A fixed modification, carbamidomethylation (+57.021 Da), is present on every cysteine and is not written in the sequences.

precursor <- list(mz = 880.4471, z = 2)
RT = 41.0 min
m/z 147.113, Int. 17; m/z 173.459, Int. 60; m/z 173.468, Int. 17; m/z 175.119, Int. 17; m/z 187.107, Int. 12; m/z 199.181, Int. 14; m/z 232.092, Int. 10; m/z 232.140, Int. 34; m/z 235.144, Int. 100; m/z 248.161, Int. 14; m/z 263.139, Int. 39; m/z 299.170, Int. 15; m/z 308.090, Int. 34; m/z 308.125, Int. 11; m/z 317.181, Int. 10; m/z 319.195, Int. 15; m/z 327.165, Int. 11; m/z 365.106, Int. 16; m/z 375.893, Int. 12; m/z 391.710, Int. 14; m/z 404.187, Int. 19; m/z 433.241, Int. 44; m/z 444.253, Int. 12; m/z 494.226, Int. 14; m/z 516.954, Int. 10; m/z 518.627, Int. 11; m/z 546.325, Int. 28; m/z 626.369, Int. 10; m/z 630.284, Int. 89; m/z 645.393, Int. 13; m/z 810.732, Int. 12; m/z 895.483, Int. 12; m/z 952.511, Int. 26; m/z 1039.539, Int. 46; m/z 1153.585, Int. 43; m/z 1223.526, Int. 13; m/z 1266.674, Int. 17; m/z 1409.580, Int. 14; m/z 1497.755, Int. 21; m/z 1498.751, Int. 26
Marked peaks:
- y1, 147.113
- y2, 248.161
- y3, 319.195
- y4, 433.241
- y5, 546.325
- y6, 645.393
- y8, 895.483
- y9, 952.511
- y10, 1039.539
- y11, 1153.585
- y15, 1497.755
- b2, 263.139
- a2, 235.144
- internal SGS, 232.092
- internal LNA, 299.170
- internal YSG, 308.125
- y15 isotope, 1498.751
Best hit: VYSGTVNSGSYVLNATK
Assignment confidence: near certain, 99%
Mass error: +0.5 ppm
Precursor neutral mass: 1758.880 Da
Order not shown by the fragments: V1-Y2, S3-V6, S10-Y11

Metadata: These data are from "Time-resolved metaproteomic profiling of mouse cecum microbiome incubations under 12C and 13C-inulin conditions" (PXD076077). Proteolysis: trypsin. Spectra were acquired by HCD fragmentation; the instrument was Orbitrap Fusion.